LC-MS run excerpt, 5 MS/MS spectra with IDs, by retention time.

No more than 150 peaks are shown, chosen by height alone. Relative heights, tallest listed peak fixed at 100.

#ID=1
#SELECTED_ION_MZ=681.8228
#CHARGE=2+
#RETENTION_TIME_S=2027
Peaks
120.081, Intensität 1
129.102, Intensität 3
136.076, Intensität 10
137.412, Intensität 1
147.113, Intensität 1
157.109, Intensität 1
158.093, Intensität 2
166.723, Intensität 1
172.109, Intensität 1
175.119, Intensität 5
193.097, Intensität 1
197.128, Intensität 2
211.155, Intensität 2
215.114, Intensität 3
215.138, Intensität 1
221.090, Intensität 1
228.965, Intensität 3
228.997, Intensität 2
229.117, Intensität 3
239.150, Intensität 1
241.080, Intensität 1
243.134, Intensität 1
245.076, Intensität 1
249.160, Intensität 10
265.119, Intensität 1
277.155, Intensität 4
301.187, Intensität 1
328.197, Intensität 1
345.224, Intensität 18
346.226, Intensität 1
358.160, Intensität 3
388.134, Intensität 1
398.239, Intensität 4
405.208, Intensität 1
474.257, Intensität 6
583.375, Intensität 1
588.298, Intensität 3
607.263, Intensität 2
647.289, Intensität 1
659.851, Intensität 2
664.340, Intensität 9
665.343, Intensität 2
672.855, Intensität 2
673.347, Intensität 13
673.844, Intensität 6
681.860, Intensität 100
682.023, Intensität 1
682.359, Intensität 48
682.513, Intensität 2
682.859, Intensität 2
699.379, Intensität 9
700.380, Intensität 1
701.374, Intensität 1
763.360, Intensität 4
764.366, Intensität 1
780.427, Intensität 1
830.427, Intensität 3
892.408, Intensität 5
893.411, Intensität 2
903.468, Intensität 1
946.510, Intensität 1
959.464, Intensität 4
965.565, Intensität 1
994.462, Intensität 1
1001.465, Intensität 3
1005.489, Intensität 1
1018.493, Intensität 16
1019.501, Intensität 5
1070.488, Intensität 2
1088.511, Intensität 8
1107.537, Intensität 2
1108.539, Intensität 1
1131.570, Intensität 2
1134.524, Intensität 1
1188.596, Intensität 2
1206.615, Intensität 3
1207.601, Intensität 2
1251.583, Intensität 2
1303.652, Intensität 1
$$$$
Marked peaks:
y1-H2O	157.109
y1-NH3	158.093
y1	175.119
b2	229.117
b3	358.160
y3	405.208
y5	607.263
y7	763.360
y7 isotope	764.366
y8	892.408
y8 isotope	893.411
y9	1005.489
y10	1134.524
Candidate: IDEIEGVSDTER
Confidence: 90%
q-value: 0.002; Observed mass: 1361.631 Da; Order not shown by the fragments: I1-D2, G6-V7, S8-D9, T10-E11

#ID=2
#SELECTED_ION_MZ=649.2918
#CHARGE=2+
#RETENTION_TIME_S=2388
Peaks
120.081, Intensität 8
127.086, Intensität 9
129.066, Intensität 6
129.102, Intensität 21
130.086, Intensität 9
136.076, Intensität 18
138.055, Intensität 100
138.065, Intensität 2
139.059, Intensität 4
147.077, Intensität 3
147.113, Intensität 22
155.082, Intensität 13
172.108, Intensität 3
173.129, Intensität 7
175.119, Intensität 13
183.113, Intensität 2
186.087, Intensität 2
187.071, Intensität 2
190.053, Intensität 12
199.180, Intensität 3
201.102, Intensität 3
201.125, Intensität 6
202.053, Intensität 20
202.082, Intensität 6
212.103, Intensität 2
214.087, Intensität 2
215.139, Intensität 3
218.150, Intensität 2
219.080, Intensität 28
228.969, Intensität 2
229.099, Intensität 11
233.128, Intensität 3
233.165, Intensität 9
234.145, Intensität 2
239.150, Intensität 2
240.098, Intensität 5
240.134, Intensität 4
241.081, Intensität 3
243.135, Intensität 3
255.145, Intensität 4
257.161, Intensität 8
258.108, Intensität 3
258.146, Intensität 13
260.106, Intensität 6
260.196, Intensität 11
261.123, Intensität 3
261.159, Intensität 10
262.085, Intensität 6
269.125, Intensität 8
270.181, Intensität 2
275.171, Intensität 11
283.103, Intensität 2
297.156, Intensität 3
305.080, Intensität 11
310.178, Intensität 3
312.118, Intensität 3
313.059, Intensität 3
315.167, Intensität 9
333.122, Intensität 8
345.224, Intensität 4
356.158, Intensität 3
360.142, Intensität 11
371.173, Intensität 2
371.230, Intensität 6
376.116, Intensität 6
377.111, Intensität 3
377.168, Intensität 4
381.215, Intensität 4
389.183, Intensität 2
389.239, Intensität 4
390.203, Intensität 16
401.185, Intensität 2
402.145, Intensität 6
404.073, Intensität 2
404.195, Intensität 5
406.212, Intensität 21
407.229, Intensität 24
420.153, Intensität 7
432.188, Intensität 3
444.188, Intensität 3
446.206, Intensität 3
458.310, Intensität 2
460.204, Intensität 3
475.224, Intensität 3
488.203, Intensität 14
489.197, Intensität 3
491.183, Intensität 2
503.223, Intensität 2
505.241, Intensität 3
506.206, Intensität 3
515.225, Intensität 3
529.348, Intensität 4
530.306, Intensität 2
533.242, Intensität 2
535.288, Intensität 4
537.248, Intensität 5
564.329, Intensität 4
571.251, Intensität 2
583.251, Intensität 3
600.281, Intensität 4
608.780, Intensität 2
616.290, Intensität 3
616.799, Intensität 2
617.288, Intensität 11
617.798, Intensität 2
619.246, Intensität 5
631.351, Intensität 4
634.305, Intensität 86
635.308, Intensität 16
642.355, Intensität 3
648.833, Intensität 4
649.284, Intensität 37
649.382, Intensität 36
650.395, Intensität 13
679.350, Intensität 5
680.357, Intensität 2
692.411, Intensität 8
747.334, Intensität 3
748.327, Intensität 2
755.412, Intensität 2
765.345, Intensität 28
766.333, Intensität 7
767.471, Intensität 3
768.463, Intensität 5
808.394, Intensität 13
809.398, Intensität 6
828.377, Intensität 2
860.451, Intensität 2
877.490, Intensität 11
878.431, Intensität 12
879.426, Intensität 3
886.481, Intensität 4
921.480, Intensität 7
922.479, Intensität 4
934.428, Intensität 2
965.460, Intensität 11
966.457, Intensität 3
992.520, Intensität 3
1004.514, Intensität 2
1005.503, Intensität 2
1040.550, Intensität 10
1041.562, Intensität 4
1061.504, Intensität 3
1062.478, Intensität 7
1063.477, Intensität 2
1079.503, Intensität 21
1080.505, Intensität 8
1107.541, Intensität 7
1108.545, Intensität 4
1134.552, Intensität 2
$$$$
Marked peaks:
y1-H2O	129.102
y1-NH3	130.086
y1	147.113
b2-CH4SO	155.082
b2	219.080
y2-H2O	257.161
y2-NH3	258.146
b3-CH4SO	269.125
y2	275.171
internal-NSL-H2O	297.156
internal-NSL	315.167
b3	333.122
b4-CH4SO	356.158
internal-MPM	360.142
y3-NH3	389.183
b4-H2O	402.145
y3	406.212
b4	420.153
internal-NSLM	446.206
internal-MPMM	491.183
a5	505.241
b5-H2O	515.225
b5	533.242
y4	537.248
b6-CH4SO	600.281
p-CH4SO^2+	617.288
y5	634.305
y5 isotope	635.308
y6	765.345
b8-CH4SO	828.377
y7	878.431
y8	965.460
y8 isotope	966.457
y9-NH3	1062.478
y9-NH3 isotope	1063.477
y9	1079.503
y9 isotope	1080.505
Candidate: AM[Oxidation]NSLMPMMQK
Confidence: 99%
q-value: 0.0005; Observed mass: 1296.569 Da; Order not shown by the fragments: A1-M2

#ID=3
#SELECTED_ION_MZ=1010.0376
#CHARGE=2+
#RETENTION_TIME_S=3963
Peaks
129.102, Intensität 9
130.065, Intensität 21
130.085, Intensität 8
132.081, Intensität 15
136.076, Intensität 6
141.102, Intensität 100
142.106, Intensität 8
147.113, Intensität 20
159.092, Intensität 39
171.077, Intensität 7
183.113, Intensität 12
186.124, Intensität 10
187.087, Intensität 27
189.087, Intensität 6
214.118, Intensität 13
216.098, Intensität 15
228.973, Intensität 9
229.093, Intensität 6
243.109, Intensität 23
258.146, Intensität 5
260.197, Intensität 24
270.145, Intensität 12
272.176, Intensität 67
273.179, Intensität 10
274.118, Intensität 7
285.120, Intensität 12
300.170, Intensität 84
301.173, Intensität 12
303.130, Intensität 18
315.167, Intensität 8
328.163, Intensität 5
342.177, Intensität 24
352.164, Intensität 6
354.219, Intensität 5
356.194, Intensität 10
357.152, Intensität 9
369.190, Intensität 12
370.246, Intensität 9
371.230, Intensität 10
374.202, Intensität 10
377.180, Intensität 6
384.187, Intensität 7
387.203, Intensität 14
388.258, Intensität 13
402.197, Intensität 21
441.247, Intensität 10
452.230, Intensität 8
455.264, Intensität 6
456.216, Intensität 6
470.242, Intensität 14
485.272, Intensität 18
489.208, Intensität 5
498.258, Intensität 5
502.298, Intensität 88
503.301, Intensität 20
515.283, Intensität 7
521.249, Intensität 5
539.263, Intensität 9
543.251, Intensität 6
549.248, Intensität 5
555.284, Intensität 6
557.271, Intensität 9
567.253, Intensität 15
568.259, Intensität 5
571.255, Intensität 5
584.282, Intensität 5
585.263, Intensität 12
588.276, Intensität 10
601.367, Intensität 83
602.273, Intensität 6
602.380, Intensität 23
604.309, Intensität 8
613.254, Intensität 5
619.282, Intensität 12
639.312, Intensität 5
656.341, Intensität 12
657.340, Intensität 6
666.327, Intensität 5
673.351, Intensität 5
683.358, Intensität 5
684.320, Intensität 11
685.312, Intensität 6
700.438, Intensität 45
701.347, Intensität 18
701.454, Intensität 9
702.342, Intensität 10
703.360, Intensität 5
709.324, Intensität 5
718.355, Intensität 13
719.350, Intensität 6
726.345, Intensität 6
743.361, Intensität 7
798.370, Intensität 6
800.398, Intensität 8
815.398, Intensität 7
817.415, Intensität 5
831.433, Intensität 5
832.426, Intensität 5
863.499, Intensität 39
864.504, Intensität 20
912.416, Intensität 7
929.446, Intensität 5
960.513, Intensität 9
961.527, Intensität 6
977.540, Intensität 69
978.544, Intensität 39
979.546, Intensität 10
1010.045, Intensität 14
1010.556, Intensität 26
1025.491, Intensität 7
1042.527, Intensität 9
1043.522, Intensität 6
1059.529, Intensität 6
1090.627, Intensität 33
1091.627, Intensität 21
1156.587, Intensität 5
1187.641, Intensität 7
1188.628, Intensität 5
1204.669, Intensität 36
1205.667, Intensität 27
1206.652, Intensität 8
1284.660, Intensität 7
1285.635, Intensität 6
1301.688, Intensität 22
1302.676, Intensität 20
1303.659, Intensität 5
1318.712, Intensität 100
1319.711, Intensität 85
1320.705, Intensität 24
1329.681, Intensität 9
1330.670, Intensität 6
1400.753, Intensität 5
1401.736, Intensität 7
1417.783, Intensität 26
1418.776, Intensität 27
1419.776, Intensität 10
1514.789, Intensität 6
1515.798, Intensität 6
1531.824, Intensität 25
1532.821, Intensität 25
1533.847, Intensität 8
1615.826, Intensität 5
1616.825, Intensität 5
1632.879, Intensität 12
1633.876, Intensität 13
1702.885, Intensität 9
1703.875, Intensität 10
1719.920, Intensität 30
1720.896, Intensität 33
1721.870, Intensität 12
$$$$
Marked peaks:
y1-H2O	129.102
y1-NH3	130.085
imm. Y	136.076
y1	147.113
imm. W	159.092
internal-ST-H2O	171.077
internal-NV-CO	186.124
internal-ST	189.087
internal-NV	214.118
internal-TN	216.098
internal-NN	229.093
internal-NQ	243.109
y2	260.197
a2	272.176
a2 isotope	273.179
internal-WS	274.118
internal-STN-H2O	285.120
b2	300.170
b2 isotope	301.173
internal-STN	303.130
internal-TNV	315.167
internal-NVN	328.163
internal-NNL	342.177
internal-NQI	356.194
b3-H2O	369.190
y3-H2O	370.246
y3-NH3	371.230
internal-NYV	377.180
b3	387.203
y3	388.258
internal-STNV	402.197
internal-VNNL	441.247
internal-VNQI	455.264
b4-H2O	470.242
y4-NH3	485.272
internal-WSTN	489.208
y4	502.298
y4 isotope	503.301
b5-H2O	584.282
b5-NH3	585.263
y5	601.367
b6-H2O	683.358
y6	700.438
b7	815.398
y7	863.499
y7 isotope	864.504
b8-NH3	912.416
b8	929.446
y8-NH3	960.513
y8	977.540
y8 isotope	978.544
y8 2nd isotope	979.546
b9	1042.527
b9 isotope	1043.522
y9	1090.627
y9 isotope	1091.627
y10-NH3	1187.641
y10	1204.669
y10 isotope	1205.667
y11-NH3	1301.688
y11	1318.712
y11 isotope	1319.711
y11 2nd isotope	1320.705
y12-NH3	1400.753
y12	1417.783
y12 isotope	1418.776
y12 2nd isotope	1419.776
y13-NH3	1514.789
y13-NH3 isotope	1515.798
y13	1531.824
y13 isotope	1532.821
y14	1632.879
y14 isotope	1633.876
y15-NH3	1702.885
y15-NH3 isotope	1703.875
Candidate: LWSTNVNNLNYVVNQIK
Confidence: 99%
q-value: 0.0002; Observed mass: 2018.061 Da; Order not shown by the fragments: L1-W2

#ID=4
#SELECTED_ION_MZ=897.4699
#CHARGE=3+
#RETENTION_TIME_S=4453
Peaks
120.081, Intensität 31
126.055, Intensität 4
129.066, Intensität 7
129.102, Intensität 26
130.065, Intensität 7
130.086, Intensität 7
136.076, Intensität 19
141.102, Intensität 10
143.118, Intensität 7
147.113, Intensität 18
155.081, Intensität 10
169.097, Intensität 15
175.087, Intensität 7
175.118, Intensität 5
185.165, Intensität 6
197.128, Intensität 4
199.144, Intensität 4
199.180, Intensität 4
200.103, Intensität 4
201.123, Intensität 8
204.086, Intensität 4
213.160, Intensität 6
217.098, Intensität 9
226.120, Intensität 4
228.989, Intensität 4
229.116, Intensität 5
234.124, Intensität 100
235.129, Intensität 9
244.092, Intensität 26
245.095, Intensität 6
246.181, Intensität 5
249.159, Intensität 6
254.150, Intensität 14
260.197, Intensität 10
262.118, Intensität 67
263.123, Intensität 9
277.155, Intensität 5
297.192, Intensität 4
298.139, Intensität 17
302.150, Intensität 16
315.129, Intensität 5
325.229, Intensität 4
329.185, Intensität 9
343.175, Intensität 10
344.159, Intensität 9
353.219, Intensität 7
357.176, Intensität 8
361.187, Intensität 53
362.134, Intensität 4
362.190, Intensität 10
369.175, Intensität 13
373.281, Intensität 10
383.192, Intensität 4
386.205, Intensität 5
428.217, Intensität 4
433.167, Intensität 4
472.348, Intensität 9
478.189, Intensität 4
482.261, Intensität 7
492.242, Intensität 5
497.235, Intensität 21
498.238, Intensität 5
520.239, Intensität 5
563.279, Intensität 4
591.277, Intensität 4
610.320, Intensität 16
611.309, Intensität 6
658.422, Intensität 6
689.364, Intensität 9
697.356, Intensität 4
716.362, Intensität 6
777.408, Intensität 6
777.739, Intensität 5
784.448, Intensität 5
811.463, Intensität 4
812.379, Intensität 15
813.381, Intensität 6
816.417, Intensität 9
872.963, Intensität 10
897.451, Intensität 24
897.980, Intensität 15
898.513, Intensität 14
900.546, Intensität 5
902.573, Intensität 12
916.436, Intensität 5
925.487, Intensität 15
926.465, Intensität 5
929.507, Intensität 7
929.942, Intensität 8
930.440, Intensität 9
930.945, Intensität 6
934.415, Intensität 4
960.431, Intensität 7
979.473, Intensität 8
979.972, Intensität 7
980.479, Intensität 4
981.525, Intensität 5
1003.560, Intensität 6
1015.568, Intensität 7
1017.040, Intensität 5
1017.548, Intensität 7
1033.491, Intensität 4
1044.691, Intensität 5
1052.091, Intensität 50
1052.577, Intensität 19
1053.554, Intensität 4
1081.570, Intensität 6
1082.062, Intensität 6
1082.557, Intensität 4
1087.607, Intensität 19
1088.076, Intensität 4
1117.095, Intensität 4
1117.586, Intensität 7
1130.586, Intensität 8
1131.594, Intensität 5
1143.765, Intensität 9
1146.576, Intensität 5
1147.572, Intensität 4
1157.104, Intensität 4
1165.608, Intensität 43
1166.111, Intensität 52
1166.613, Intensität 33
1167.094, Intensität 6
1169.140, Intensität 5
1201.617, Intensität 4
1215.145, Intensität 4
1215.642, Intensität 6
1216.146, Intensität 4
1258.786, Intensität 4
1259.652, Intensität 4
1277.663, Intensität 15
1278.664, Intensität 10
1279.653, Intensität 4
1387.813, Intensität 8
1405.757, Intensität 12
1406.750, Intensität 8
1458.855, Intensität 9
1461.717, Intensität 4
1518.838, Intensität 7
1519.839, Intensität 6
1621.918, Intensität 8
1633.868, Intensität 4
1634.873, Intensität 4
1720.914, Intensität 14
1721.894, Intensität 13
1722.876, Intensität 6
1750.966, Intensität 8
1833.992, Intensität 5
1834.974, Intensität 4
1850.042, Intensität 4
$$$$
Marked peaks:
imm. F	120.081
y1-H2O	129.102
y1-NH3	130.086
y1	147.113
a2	234.124
a2 isotope	235.129
y2	260.197
b2	262.118
b2 isotope	263.123
internal-PAE	298.139
internal-QIS	329.185
b3-H2O	343.175
b3-NH3	344.159
b3	361.187
b3 isotope	362.190
internal-PAEA	369.175
y3	373.281
y4	472.348
internal-PAEAQ	497.235
internal-PAEAQ isotope	498.238
internal-PAEAQI	610.320
y21^3+	777.408
y21^3+ isotope	777.739
y8	900.546
y17^2+	981.525
y9	1015.568
y18^2+	1017.040
y18^2+ isotope	1017.548
y19^2+	1081.570
y19^2+ isotope	1082.062
y19^2+ 2nd isotope	1082.557
y10	1130.586
y10 isotope	1131.594
y21^2+	1165.608
y21^2+ isotope	1166.111
y21^2+ 2nd isotope	1166.613
y22^2+	1215.145
y22^2+ isotope	1215.642
y22^2+ 2nd isotope	1216.146
y11-H2O	1259.652
y11	1277.663
y11 isotope	1278.664
y12	1405.757
y12 isotope	1406.750
y13	1518.838
y13 isotope	1519.839
y14	1633.868
y14 isotope	1634.873
y15	1720.914
y16	1833.992
Candidate: NFVPAEAQISDIKFDDELGEVLIK
Confidence: 99%
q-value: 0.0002; Observed mass: 2689.388 Da; Order not shown by the fragments: N1-F2, P4-A5, E17-E20

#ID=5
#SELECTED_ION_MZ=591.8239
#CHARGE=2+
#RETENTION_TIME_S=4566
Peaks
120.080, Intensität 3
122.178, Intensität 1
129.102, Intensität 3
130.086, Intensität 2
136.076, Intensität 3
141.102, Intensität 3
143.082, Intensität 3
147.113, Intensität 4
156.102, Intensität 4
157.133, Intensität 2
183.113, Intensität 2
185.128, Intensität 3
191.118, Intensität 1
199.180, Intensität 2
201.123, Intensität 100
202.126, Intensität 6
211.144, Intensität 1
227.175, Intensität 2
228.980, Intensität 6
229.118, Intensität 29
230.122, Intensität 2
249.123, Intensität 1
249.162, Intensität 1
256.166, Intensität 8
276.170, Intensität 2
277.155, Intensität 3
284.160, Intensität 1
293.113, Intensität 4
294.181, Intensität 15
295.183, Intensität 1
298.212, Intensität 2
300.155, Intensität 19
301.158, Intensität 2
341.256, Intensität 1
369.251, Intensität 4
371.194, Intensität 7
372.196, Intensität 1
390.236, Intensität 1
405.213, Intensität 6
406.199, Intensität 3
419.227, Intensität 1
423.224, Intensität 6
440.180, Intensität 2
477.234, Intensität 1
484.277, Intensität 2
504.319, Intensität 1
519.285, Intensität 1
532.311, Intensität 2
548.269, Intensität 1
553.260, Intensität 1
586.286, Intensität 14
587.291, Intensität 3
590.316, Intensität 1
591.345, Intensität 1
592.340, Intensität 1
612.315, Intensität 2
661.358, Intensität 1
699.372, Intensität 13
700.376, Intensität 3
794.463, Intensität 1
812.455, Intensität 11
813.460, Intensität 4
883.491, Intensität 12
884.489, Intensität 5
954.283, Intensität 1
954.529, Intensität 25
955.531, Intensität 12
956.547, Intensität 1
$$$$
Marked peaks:
imm. F	120.080
y1-H2O	129.102
y1-NH3	130.086
imm. Y	136.076
internal-AA	143.082
y1	147.113
internal-IA-CO	157.133
internal-IA	185.128
internal-LL-CO	199.180
a2	201.123
a2 isotope	202.126
internal-LL	227.175
b2	229.118
b2 isotope	230.122
internal-IAA	256.166
y2-H2O	276.170
y2-NH3	277.155
internal-YE	293.113
y2	294.181
y2 isotope	295.183
internal-ALL	298.212
b3	300.155
b3 isotope	301.158
internal-IAAL	369.251
b4	371.194
b4 isotope	372.196
internal-LLY	390.236
y3-H2O	405.213
y3-NH3	406.199
y3	423.224
internal-YEF	440.180
b5	484.277
internal-LLYE	519.285
y4	586.286
y4 isotope	587.291
y5	699.372
y5 isotope	700.376
y6	812.455
y6 isotope	813.460
y7	883.491
y7 isotope	884.489
y8	954.529
y8 isotope	955.531
Candidate: DIAALLYEFK
Confidence: 99%
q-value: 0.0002; Observed mass: 1181.633 Da; Order not shown by the fragments: D1-I2

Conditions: Conditions of this sample: organism: Metallosphaera javensis and Candidatus Micrarchaeota ARM-1; material: whole cells; treatment: co-culture with symbiont ARM-1. Proteolysis was carried out with trypsin. The mass spectrometer used was Orbitrap Exploris 480, with HCD as the fragmentation method.